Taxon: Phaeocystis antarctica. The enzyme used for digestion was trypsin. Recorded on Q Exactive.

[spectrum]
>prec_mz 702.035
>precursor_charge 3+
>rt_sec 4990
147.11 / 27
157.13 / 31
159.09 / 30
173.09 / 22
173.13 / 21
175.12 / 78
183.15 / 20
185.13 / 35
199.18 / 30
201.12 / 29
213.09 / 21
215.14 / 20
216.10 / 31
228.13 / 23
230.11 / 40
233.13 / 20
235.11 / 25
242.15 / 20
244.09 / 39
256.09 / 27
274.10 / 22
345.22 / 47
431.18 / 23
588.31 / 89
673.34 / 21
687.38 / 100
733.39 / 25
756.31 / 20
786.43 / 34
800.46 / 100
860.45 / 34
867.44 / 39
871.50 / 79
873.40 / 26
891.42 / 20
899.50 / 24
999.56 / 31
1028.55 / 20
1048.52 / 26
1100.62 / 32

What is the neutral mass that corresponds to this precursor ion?
The neutral mass is 2103.083 Da, from (m/z − 1.00728) × 3.

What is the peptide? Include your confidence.
AGDGTTTSTVLTQALVNEGLR (prob. 0.99)

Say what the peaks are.
- y1 +R, 175.12
- y3 +GL, 345.22
- y5 +NE, 588.31
- y6 +V, 687.38
- y7 +L, 800.46
- y8 +A, 871.50
- y9 +Q, 999.56
- y10 +T, 1100.62
- b3 +AGD, 244.09
- b10, 891.42
- b10-H2O, 873.40
- a3, 216.10
- int. AL-CO, 157.13
- int. TV-CO, 173.13
- int. AL, 185.13
- int. TV, 201.12
- int. LT, 215.14
- int. TQ, 230.11
- int. DGT-H2O, 256.09
- int. DGT, 274.10

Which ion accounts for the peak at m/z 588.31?
m/z 588.31 is identified as y5, representing the last 5 residues (NEGLR), charge 1+.

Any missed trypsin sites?
Missed cleavages: none.